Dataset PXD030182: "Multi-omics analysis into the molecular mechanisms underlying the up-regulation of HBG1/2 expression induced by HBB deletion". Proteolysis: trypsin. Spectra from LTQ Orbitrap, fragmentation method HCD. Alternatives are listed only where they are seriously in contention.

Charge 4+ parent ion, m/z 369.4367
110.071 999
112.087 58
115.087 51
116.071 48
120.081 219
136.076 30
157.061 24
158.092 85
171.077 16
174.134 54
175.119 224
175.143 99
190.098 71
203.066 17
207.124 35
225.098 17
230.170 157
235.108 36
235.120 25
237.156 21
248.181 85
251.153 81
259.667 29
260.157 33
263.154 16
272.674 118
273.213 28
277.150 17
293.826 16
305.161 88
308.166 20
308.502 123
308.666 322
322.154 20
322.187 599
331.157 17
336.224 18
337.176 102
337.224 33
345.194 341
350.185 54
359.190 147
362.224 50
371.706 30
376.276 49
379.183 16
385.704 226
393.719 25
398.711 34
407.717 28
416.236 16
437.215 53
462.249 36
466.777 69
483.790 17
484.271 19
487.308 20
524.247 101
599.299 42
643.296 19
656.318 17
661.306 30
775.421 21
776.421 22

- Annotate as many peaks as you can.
  175.119 [y1 +R]; 322.187 [y2 +F]; 437.215 [y3 +D]; 524.247 [y4 +S]; 661.306 [y5 +H]; 331.157 [y5++]; 345.194 [b1 +[+229.1629]-D]; 251.153 [b2++ +R]; 308.666 [b3++ +D]; 359.190 [b4++ +T]; 407.717 [b5++ +P]; 158.092 [y1-NH3]; 305.161 [y2-NH3]; 643.296 [y5-H2O]; 322.154 [y5-H2O++]; 484.271 [b2-NH3]; 599.299 [b3-NH3]; 350.185 [b4-H2O++]; 398.711 [b5-H2O++]; 203.066 [int(SD)]; 207.124 [int(PH-CO)]; 225.098 [int(HS)]; 235.120 [int(PH)]; 110.071 [imm. H]; 112.087 [imm. R-NH3]; 120.081 [imm. F]; 230.170 [tag ion]

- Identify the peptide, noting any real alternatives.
  - [+229.1629]-DRDTPHSDFR, probability 0.99

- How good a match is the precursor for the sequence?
  A theoretical m/z of 369.4364 puts the error at +0.9 ppm.